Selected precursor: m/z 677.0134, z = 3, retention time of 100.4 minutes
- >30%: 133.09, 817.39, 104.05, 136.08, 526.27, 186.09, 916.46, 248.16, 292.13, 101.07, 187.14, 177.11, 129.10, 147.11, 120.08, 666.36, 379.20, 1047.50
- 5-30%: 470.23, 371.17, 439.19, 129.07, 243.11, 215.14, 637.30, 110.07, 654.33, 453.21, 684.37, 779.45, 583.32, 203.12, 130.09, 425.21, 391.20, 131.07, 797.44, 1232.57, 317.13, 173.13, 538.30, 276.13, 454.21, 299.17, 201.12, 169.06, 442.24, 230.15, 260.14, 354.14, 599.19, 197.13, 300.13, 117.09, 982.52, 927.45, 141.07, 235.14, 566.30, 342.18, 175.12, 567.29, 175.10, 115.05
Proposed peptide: AGGGQVLTIGQMVYQFMTK
Estimated confidence: 99%
Elemental formula: C90H145N23O26S2
Precursor mass error: +0.5 ppm
Explained intensity: 76%
Backbone bonds with an ion: 16 of 18
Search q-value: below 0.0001
Residues whose order the peaks leave open: A1-G2, G10-Q11
Peak assignments: a2+ at 101.07 | imm. M at 104.05 | int. GG at 115.05 | imm. F at 120.08 | b2+ at 129.07 | y1-H2O+ at 129.10 | y1-NH3+ at 130.09 | imm. Y at 136.08 | y1+ at 147.11 | b3+ at 186.09 | int. LT-CO at 187.14 | int. LT-H2O at 197.13 | int. LT at 215.14 | y2-H2O+ at 230.15 | b4+ at 243.11 | y2+ at 248.16 | int. QF at 276.13 | int. YQ at 292.13 | int. IGQ at 299.17 | int. GGGQ at 300.13 | int. GQM at 317.13 | int. GGQV at 342.18 | b5-NH3+ at 354.14 | b5+ at 371.17 | y3+ at 379.20 | int. VYQ at 391.20 | a6+ at 442.24 | b6-NH3+ at 453.21 | b6+ at 470.23 | y4+ at 526.27 | b7-NH3+ at 566.30 | b7+ at 583.32 | y5-NH3+ at 637.30 | y5+ at 654.33 | b8-H2O+ at 666.36 | b8+ at 684.37 | b9-H2O+ at 779.45 | b9+ at 797.44 | y6+ at 817.39 | y7+ at 916.46 | y8+ at 1047.50 | y10+ at 1232.57

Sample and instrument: organism=Drosophila melanogaster. Digest: trypsin. Acquired on Q Exactive with HCD.